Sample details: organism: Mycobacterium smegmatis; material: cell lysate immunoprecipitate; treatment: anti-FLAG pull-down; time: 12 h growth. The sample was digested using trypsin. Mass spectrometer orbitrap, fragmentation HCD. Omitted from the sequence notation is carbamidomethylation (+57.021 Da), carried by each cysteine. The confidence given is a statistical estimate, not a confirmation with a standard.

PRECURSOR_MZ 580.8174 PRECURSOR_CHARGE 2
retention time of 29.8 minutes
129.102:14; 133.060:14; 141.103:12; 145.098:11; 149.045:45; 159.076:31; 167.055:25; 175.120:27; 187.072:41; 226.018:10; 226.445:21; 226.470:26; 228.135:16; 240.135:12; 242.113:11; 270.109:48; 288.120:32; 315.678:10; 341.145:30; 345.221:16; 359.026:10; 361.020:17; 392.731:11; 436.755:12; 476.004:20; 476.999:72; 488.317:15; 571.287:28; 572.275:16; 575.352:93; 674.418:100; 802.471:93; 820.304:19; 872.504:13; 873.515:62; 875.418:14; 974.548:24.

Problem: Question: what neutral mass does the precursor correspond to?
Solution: Neutral mass: 1159.620 Da; formula: (m/z − 1.00728) × 2.

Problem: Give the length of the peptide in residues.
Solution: It contains 11 residues.

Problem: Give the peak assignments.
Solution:
674.418: y6
802.471: y7
575.352: y5
873.515: y8
270.109: b3-18
187.072: b2
288.120: b3
159.076: a2
341.145: b4-18
175.120: y1
974.548: y9
228.135: internal-QV
488.317: y4
392.731: y7-18^2

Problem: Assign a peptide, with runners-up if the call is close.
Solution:
1. DATAQVSTLVR (prob. 99%)